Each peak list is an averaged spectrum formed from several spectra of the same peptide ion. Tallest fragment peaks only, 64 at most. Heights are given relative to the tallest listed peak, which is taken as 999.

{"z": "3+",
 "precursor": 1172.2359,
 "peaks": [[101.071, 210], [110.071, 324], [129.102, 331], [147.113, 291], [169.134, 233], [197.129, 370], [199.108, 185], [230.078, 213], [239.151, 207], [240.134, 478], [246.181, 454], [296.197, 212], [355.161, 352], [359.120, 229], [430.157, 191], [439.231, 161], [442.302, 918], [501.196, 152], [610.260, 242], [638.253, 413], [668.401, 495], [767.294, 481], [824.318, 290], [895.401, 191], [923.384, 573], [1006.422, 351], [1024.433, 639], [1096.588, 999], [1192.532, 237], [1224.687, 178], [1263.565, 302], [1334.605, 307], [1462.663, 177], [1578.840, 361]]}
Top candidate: DNEAAHEGVTPAAAQTQASSPEQKPETTPEPVVK, very high
Modifications: none
Formula: C148H236N42O57
Theoretical neutral mass: 3513.6859 Da
Explained intensity: 98%
Protein's organism: Escherichia coli
Interpreted peaks: 101.071 (imm(Q)), 110.071 (imm(H)), 129.102 (y1-H2O), 147.113 (y1), 169.134 (PV-CO internal), 197.129 (PV internal), 199.108 (TP internal), 230.078 (b2), 240.134 (PAA internal), 246.181 (y2), 296.197 (PVV internal), 355.161 (PEQ internal), 359.120 (b3), 430.157 (b4), 439.231 (PAAAQ internal), 442.302 (y4), 501.196 (b5), 610.260 (a6), 638.253 (b6), 668.401 (y6), 767.294 (b7), 824.318 (b8), 895.401 (a9), 923.384 (b9), 1006.422 (b10-H2O), 1024.433 (b10), 1096.588 (y10), 1192.532 (b12), 1224.687 (y11), 1263.565 (b13), 1334.605 (b14), 1462.663 (b15), 1578.840 (y14)

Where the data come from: The sample under study is from Escherichia coli. Fragmentation: HCD.